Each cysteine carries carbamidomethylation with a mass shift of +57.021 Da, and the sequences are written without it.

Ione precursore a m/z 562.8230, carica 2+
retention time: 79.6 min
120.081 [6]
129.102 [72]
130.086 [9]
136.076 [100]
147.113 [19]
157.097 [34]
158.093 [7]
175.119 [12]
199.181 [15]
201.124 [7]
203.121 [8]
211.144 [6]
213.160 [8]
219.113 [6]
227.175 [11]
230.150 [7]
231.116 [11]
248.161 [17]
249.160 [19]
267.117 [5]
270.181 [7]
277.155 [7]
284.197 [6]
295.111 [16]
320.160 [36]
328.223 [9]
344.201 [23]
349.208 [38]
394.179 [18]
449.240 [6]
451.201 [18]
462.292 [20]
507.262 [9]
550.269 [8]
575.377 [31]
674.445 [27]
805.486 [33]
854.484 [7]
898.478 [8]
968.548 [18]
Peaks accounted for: 147.113 (y1+); 248.161 (y2+); 349.208 (y3+); 462.292 (y4+); 575.377 (y5+); 674.445 (y6+); 805.486 (y7+); 968.548 (y8+); 157.097 (b1+); 320.160 (b2+); 451.201 (b3+); 550.269 (b4+); 130.086 (y1-NH3+); 230.150 (y2-H2O+); 129.102 (a1+); 199.181 (int LI-CO); 203.121 (int MV-CO); 213.160 (int VL); 227.175 (int LI); 231.116 (int MV); 267.117 (int YM-CO); 295.111 (int YM); 328.223 (int LIT); 344.201 (int MVL); 394.179 (int YMV); 507.262 (int YMVL); 136.076 (imm Y)
ID: (+43.01)-LYMVLITTK
Confidence in the match: 99%
Calculated mass: 1123.6311 Da; Share of listed intensity explained: 86%; Bonds covered: 8 of 8; Source protein: Coatomer subunit delta (ARCN1, P48444); Protein positions: 64-72; Protein's organism: Homo sapiens; Stretches of unproven order: none

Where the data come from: The specimen is from Homo sapiens. Sample conditions: clinical group: histologically normal; time: adult; material: CD4+ T cells; extract: basic reversed-phase peptide fractionation; method: basic reversed-phase fractionation, LTQ Orbitrap Elite; fraction: 04. The enzyme used for digestion was trypsin. Fragmentation = HCD.